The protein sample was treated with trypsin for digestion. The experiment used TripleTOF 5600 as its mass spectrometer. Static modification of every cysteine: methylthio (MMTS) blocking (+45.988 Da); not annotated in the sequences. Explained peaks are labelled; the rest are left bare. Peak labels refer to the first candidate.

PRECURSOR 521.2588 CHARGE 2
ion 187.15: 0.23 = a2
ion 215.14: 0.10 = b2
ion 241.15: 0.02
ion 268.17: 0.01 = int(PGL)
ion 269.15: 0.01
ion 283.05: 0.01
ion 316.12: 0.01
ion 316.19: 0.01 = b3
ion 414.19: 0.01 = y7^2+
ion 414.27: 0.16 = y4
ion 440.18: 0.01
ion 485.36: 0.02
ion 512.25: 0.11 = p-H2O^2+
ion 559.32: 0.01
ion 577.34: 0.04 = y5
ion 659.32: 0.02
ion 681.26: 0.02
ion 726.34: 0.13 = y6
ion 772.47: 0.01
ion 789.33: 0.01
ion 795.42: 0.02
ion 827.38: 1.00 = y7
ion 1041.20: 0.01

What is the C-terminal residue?
Lysine (K)

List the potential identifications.
#1 TITCYPGLK, secure, 99%

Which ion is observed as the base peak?
m/z 827.38: y7, the last 7 residues (TCYPGLK), charge 1+.